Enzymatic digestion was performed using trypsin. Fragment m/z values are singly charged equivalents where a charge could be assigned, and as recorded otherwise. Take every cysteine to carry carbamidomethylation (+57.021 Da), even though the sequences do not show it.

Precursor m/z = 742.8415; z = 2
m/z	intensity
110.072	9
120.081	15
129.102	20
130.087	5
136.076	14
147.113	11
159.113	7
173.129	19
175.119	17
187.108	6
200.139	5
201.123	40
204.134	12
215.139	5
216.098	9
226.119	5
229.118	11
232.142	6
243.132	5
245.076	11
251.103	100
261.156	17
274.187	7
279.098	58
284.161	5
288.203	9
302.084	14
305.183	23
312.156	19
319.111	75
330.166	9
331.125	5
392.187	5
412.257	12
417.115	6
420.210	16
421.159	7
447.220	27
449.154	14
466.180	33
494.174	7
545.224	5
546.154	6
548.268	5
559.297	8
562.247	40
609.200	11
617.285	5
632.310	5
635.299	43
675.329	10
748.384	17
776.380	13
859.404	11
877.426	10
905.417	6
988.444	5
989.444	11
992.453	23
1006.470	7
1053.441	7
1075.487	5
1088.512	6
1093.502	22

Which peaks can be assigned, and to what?
y_1 +K	147.113
y_2 +N	261.156
y_4 +GE	447.220
y_5 +D	562.247
y_6 +L	675.329
y_7 +T	776.380
y_8 +E	905.417
y_9 +T	1006.470
y_10 +S	1093.502
b_2 +DY	279.098
y_1-H2O	129.102
y_1-NH3	130.087
y_5-NH3	545.224
y_9-NH3	989.444
y_10-H2O	1075.487
a_2	251.103
TLD-H2O internal	312.156
TLD internal	330.166
Y immonium	136.076

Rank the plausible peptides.
DYISTETLDGENK
Reliability: 99%
Other possibilities: nothing close

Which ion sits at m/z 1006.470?
At m/z 1006.470 the ion is y_9, which denotes the last 9 residues (TETLDGENK), charge 1+.

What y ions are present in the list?
y1, y2, y4, y5, y6, y7, y8, y9 and y10.

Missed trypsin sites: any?
No, none.